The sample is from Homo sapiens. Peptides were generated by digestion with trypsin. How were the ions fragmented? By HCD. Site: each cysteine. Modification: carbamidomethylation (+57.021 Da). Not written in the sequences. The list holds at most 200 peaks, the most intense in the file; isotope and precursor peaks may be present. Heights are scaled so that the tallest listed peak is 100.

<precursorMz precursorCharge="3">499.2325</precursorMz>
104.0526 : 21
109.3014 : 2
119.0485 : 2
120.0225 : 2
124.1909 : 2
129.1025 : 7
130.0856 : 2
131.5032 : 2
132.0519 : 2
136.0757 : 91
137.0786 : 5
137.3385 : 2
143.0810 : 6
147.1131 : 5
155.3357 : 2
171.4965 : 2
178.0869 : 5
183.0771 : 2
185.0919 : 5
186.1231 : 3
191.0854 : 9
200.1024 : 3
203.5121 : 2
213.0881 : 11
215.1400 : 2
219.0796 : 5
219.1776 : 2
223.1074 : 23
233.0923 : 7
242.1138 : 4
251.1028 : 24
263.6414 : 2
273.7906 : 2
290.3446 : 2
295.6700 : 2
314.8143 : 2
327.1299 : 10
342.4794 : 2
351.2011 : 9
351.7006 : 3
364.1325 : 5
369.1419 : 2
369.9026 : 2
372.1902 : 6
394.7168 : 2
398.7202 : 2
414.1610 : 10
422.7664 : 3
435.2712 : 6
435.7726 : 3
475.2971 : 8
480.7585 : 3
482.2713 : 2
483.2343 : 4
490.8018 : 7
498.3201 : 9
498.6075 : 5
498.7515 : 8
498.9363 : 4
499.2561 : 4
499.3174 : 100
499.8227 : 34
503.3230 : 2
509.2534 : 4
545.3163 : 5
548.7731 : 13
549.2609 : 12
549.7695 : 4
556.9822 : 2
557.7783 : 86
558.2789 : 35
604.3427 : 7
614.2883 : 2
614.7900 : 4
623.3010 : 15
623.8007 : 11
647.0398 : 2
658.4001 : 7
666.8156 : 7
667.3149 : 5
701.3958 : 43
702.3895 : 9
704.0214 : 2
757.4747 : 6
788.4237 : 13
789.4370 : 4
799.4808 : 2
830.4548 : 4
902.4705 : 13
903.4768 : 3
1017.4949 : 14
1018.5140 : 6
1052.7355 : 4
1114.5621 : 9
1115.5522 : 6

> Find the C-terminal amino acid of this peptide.
The residue is lysine (K).

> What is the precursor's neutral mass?
By the relation M = (m/z − 1.00728) × 3, M is 1494.676 Da.

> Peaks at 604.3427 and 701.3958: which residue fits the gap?
The gap comes to 97.0531. The residue that fits is proline (P), residue mass 97.0528.

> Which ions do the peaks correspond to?
104.0526 immonium M
129.1025 y1-18
130.0856 y1-17
136.0757 immonium Y
137.0786 immonium Y 13C
147.1131 y1
185.0919 int. SP
191.0854 int. SM-28
213.0881 int. PD
219.0796 int. SM
223.1074 a2
233.0923 b2-18
251.1028 b2
327.1299 int. PDN
351.2011 y6^2
351.7006 y6^2 13C
364.1325 b3-18
372.1902 y10^3
394.7168 y7^2
414.1610 int. PDNS
475.2971 y4
509.2534 y9^2
548.7731 y10-18^2
549.2609 y10-17^2
557.7783 y10^2
558.2789 y10^2 13C
604.3427 y5
614.2883 y11-18^2
614.7900 y11-17^2
623.3010 y11^2
623.8007 y11^2 13C
666.8156 y12^2
667.3149 y12^2 13C
701.3958 y6
788.4237 y7
902.4705 y8
903.4768 y8 13C
1017.4949 y9

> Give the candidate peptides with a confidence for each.
YSMPDNSPETRAK [99%]